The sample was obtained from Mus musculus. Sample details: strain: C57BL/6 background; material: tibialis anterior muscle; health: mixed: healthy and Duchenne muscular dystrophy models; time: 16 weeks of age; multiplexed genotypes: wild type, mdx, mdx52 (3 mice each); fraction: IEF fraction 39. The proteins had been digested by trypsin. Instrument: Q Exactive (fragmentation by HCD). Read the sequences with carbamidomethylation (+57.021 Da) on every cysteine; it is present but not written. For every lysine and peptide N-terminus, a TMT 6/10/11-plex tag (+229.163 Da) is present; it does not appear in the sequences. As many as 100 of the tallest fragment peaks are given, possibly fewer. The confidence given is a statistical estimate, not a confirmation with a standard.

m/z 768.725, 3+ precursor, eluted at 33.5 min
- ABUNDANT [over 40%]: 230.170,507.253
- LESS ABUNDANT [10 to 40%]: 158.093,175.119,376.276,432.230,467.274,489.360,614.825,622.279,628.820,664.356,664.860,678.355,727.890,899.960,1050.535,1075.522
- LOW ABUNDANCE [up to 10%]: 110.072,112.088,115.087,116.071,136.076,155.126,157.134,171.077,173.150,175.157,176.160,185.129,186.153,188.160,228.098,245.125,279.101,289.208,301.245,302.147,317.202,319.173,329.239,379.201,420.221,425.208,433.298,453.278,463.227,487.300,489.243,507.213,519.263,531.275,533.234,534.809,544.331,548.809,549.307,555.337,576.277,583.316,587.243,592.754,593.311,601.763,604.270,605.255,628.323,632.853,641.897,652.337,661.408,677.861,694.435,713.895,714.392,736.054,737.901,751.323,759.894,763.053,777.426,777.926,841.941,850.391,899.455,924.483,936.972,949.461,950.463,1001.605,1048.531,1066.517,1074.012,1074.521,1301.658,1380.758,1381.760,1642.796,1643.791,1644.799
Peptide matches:
* SDSGKYCVVVEN[+0.9840]STGSR | 0.99
Modified residues: deamidation on N12 | Chemical formula: C90[13C]8H160N24[15N]2O35S | Calculated monoisotopic mass: 2303.1469 Da | Bonds covered: 15 of 16 | Measured neutral mass: 2303.153 Da | Stretches of unproven order: G15-S16
Fragment matches: {"y5": 507.25, "whole tag": 230.17, "b2": 432.23, "y1": 175.12, "b7²⁺": 628.82, "b9²⁺": 727.89, "b8²⁺": 678.36, "b12²⁺ iso1": 899.96, "y6": 622.28, "y1-NH3": 158.09, "b5²⁺": 467.27, "b12²⁺": 899.46, "y5-H2O": 489.24, "y8": 850.39, "b10²⁺ iso1": 777.93, "b11²⁺": 841.94, "b1": 317.20, "y3-NH3": 302.15, "y15²⁺": 936.97, "y7": 751.32, "y6-H2O": 604.27, "b10²⁺": 777.43, "b4": 576.28, "Y immonium": 136.08, "b6²⁺": 548.81, "R-NH3 immonium": 112.09, "y2-NH3": 245.13, "y4": 420.22, "a1": 289.21, "y3": 319.17, "prec-NH3³⁺": 763.05, "y10": 1048.53, "b3": 519.26, "y9": 949.46, "y6-NH3": 605.26}